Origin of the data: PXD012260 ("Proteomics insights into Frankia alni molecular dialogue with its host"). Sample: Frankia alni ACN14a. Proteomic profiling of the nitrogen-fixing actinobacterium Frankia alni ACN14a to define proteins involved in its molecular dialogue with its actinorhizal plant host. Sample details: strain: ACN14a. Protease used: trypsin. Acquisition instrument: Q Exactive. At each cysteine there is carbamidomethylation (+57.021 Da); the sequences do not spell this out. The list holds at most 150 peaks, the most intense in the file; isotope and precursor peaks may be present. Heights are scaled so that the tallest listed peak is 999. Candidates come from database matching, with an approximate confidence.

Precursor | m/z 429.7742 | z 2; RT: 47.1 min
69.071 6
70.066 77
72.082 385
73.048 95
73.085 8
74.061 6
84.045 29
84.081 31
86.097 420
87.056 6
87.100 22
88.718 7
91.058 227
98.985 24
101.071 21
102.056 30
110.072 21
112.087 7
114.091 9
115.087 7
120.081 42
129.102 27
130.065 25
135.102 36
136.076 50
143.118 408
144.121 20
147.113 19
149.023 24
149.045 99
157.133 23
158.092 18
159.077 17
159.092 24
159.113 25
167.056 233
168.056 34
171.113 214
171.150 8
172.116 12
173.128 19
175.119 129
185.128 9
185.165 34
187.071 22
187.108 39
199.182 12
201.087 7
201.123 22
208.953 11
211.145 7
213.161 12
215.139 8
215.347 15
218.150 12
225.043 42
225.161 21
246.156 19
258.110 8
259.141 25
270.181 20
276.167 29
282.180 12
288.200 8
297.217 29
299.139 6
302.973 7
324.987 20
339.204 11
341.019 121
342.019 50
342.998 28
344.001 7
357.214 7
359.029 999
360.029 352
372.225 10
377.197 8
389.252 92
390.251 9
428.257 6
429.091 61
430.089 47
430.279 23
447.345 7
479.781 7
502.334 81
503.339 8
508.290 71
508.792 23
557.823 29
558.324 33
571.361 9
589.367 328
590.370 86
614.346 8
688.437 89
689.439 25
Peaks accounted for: 72.082 immonium V | 73.085 immonium V M+1 | 74.061 immonium T | 86.097 immonium L/I | 87.100 immonium L/I M+1 | 112.087 immonium R-NH3 | 143.118 a2+ | 144.121 a2+ M+1 | 158.092 y1-NH3+ | 159.113 internal-VS-CO | 171.113 b2+ | 172.116 b2+ M+1 | 173.128 internal-SI-CO | 175.119 y1+ | 185.165 internal-LV-CO | 187.108 internal-VS | 201.123 internal-SI | 213.161 internal-LV | 215.139 internal-LT | 259.141 y2-NH3+ | 270.181 b3+ | 276.167 y2+ | 339.204 b4-H2O+ | 357.214 b4+ | 372.225 y3-NH3+ | 389.252 y3+ | 502.334 y4+ | 503.339 y4+ M+1 | 571.361 y5-H2O+ | 589.367 y5+ | 590.370 y5+ M+1 | 688.437 y6+ | 689.439 y6+ M+1
Candidate: GLVSILTR
Confidence in the match: secure
Modifications: none
Calculated monoisotopic mass: 857.5335 Da
Mass error: +0.5 ppm
Share of listed intensity explained: 44%
Bonds covered: 6 of 7